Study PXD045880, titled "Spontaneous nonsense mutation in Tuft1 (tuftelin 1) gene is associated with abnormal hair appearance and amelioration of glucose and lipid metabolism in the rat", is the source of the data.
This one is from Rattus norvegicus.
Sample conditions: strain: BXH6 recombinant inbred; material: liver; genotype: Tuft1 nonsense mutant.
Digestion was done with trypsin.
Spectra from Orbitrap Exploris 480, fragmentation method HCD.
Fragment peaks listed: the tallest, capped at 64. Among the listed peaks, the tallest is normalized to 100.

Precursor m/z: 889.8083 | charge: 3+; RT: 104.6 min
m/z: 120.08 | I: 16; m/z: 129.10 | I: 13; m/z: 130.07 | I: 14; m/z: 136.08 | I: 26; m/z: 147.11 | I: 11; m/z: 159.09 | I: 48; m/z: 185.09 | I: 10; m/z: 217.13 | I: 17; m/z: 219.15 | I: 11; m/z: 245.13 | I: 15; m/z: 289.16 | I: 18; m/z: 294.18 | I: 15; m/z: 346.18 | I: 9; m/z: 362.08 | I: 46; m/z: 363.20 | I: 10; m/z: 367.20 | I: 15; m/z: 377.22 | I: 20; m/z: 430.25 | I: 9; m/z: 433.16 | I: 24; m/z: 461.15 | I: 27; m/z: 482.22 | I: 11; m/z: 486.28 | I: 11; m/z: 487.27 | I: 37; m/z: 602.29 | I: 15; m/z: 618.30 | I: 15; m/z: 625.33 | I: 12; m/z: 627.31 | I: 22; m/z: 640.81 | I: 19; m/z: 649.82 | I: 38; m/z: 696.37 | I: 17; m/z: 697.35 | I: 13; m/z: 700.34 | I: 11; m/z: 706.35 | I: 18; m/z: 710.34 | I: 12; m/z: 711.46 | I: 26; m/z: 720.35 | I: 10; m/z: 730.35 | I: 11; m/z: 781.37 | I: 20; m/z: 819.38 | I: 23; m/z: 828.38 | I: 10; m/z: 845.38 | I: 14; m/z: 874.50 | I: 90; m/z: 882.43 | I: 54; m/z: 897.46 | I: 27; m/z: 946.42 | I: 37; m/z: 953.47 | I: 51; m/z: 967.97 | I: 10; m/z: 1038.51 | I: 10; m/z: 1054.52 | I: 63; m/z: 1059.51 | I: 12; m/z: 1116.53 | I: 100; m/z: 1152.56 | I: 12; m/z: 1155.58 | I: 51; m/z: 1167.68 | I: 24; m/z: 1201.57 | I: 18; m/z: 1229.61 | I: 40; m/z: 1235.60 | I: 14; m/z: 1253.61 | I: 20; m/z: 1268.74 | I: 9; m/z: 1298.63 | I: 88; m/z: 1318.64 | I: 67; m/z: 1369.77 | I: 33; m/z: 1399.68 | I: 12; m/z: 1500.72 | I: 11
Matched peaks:
  874.50 b8
  1298.63 y12
  1054.52 y10
  882.43 y8
  953.47 y9
  649.82 y12 2+
  1369.77 b13
  897.46 y17 2+
  136.08 Y immonium
  1167.68 b11
  781.37 y7
  640.81 y12-H2O 2+
  1201.57 y11
  217.13 internal PF-CO
  120.08 F immonium
  245.13 internal PF
  294.18 internal PPV
  367.20 y3
  129.10 y1-H2O
  710.34 y6
  1399.68 y13
  486.28 b9 2+
  147.11 y1
  482.22 y4
  1500.72 y14
  700.34 y13 2+
  1268.74 b12
  346.18 internal TPF
Hits:
1. KIDIAGIYPPVTTPFTATAEVDYGK, 99%
PTMs: none
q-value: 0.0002
Species: Rattus norvegicus
Order taken from the database: K1-Y8, P10-V11, E20-V21, Y23-G24